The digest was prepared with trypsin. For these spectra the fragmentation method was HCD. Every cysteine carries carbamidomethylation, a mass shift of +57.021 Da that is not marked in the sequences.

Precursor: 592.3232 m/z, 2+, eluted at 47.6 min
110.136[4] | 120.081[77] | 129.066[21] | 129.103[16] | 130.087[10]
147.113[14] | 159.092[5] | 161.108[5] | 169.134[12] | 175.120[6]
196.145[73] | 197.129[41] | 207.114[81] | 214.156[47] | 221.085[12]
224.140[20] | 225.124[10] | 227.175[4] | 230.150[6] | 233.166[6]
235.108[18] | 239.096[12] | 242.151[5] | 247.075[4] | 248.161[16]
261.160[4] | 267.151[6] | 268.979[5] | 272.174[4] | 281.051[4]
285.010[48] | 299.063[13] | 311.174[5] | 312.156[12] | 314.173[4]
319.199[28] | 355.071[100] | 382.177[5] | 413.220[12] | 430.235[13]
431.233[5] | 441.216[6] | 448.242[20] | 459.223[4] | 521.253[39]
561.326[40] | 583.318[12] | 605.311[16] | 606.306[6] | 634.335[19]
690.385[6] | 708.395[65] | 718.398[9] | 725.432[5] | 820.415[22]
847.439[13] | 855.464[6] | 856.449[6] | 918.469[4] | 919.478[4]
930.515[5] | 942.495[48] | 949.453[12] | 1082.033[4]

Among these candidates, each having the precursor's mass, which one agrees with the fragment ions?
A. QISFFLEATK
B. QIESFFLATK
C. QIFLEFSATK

Chosen: A (QISFFLEATK).

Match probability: 99%
Interpreted peaks: 147.113: y1 +K | 248.161: y2 +T | 319.199: y3 +A | 448.242: y4 +E | 561.326: y5 +L | 708.395: y6 +F | 855.464: y7 +F | 942.495: y8 +S | 242.151: b2 +QI | 129.103: y1-18 | 130.087: y1-17 | 230.150: y2-18 | 430.235: y4-18 | 690.385: y6-18 | 224.140: b2-18 | 225.124: b2-17 | 311.174: b3-18 | 312.156: b3-17 | 459.223: b4-17 | 605.311: b5-18 | 718.398: b6-18 | 847.439: b7-18 | 918.469: b8-18 | 214.156: a2 | 583.318: precursor-18^2 | 207.114: internal SF-28 | 233.166: internal FL-28 | 235.108: internal SF | 261.160: internal FL | 314.173: internal LEA | 382.177: internal SFF | 120.081: immonium F | 919.478: b8-18 isotope